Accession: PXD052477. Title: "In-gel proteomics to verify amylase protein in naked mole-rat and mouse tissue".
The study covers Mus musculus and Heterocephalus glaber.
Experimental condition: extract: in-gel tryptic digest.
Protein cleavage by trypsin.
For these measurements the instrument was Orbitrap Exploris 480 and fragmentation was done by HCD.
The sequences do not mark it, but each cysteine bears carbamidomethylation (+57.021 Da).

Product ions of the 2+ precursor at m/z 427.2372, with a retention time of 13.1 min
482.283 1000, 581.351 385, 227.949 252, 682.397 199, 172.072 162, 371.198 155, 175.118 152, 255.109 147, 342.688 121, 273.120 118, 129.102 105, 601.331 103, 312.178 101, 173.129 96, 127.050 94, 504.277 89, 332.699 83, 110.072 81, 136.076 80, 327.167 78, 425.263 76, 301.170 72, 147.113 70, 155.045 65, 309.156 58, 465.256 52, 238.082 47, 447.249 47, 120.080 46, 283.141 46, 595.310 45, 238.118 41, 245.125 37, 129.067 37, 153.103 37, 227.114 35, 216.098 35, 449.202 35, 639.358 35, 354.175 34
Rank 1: GNTVGLHR (almost certain, 99%)
Precursor mass error: +3.8 ppm | Bonds covered: 6 of 7 | Precursor neutral mass: 852.460 Da | Order not shown by the fragments: G1-N2
Annotated peaks: 110.072 (immonium H), 155.045 (b2-NH3), 172.072 (b2), 175.118 (y1), 216.098 (int NT), 245.125 (a3), 255.109 (b3-H2O), 273.120 (b3), 312.178 (y2), 332.699 (y6-H2O 2+), 354.175 (b4-H2O), 425.263 (y3), 465.256 (y4-NH3), 482.283 (y4), 581.351 (y5), 682.397 (y6)